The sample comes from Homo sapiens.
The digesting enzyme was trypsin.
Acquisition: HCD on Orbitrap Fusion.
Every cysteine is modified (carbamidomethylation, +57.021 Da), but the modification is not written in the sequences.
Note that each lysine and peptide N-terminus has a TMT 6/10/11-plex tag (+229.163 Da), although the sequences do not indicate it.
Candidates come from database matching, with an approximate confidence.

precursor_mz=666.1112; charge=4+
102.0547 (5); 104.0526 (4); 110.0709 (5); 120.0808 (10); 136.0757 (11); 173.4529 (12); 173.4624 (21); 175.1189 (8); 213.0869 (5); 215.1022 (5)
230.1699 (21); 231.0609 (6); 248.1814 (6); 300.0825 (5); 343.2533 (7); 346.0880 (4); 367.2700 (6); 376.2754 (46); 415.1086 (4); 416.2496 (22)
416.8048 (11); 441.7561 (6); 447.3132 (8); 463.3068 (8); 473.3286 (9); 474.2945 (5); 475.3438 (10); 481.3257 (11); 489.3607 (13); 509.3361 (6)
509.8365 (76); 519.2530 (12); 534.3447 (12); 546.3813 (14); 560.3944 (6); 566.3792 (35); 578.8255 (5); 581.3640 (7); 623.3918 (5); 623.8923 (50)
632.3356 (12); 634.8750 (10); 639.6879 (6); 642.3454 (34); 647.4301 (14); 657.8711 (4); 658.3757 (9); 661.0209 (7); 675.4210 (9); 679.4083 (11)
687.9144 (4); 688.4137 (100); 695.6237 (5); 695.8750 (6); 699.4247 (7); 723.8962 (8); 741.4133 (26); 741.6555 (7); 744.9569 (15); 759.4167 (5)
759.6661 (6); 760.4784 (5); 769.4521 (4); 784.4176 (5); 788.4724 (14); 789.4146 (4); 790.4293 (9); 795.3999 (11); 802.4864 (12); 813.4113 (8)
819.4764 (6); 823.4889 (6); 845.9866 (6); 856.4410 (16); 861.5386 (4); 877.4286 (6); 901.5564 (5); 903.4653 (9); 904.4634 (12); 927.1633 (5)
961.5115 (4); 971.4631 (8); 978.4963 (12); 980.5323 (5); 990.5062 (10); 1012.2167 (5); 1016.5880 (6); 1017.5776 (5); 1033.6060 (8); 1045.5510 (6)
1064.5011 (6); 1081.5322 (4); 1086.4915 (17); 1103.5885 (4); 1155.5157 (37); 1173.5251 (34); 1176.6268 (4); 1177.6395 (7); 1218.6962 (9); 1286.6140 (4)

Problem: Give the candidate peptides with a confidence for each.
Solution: WPEVDDDSIEDLGEVKK
Probability: 0.99
Runners-up: none in contention

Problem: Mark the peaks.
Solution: y8 2+ at 688.4137 | y5 2+ at 509.8365 | y7 2+ at 623.8923 | y1 at 376.2754 | b8-H2O at 1155.5157 | y6 2+ at 566.3792 | b3 at 642.3454 | b8 at 1173.5251 | b4 at 741.4133 | b1 at 416.2496 | cleaved tag at 230.1699 | b7 at 1086.4915 | b5 at 856.4410 | y9 2+ at 744.9569 | y10 2+ at 788.4724 | y8-H2O 2+ at 679.4083 | y3 2+ at 416.8048 | y4 2+ at 481.3257 | b6 at 971.4631 | internal-DD at 231.0609 | y11 2+ at 845.9866 | y2 2+ at 367.2700 | immonium E at 102.0547 | internal-VD at 215.1022 | internal-DDD at 346.0880 | b9 at 1286.6140

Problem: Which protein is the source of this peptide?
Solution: Density-regulated protein (DENR, O43583), residues 182 to 198.

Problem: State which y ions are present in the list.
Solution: y1, y2, y3, y4, y5, y6, y7, y8, y9, y10 and y11.

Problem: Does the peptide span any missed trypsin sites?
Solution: Missed after K16; count 1.